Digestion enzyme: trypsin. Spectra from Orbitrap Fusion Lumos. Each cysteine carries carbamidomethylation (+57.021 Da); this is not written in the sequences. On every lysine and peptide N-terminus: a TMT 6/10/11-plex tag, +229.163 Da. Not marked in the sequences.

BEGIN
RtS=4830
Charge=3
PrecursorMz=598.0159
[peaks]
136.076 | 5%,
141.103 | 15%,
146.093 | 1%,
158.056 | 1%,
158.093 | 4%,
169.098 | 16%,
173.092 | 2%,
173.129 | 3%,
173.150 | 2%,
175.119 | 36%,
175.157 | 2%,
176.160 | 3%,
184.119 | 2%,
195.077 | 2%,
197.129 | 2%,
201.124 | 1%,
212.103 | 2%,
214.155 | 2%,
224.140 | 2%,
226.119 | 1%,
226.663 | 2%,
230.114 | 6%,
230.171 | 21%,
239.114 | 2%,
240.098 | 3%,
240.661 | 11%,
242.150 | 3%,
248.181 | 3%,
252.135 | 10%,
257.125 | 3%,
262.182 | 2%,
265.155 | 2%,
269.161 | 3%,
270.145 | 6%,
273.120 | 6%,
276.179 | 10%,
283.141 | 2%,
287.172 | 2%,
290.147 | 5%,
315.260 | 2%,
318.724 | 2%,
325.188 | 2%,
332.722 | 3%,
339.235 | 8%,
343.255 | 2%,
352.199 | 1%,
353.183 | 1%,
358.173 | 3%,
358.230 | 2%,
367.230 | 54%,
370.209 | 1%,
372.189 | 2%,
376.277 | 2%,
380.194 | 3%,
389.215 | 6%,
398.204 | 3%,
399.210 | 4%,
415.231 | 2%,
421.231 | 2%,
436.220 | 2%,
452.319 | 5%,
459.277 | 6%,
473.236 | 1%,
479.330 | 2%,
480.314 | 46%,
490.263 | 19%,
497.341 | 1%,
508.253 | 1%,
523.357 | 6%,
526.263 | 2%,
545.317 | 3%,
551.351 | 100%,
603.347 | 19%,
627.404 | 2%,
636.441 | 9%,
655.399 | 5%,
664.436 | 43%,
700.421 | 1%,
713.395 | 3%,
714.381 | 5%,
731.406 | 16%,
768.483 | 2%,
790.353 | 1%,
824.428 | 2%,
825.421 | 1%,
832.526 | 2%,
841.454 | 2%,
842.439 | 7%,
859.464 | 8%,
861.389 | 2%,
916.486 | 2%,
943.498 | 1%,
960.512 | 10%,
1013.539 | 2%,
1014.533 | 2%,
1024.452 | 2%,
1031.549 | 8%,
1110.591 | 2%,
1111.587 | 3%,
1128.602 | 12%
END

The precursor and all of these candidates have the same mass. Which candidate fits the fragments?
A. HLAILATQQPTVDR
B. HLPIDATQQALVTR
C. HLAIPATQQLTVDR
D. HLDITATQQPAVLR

Candidate C, HLAIPATQQLTVDR.

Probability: 0.99
Peak annotations: 141.103: int PA-CO | 158.093: y1-NH3 | 169.098: int PA | 173.092: int AT | 173.129: int TV-CO | 175.119: y1 | 184.119: b1++ | 201.124: int TV | 212.103: int TQ-H2O | 214.155: int QL-CO | 230.114: int TQ | 230.171: cleaved tag | 240.661: b2++ | 242.150: int QL | 252.135: int PAT-H2O | 257.125: int QQ | 270.145: int PAT | 273.120: y2-NH3 | 276.179: b3++ | 290.147: y2 | 332.722: b4++ | 339.235: a1 | 358.173: int TQQ | 367.230: b1 | 370.209: int QQL | 372.189: y3-NH3 | 389.215: y3 | 398.204: int PATQ | 421.231: y7-H2O++ | 452.319: a2 | 473.236: y4-NH3 | 480.314: b2 | 490.263: y4 | 523.357: a3 | 526.263: int PATQQ | 551.351: b3 | 603.347: y5 | 636.441: a4 | 664.436: b4 | 714.381: y6-NH3 | 731.406: y6 | 832.526: b6 | 841.454: y7-H2O | 842.439: y7-NH3 | 859.464: y7 | 960.512: y8 | 1013.539: y9-H2O | 1014.533: y9-NH3 | 1031.549: y9 | 1110.591: y10-H2O | 1111.587: y10-NH3 | 1128.602: y10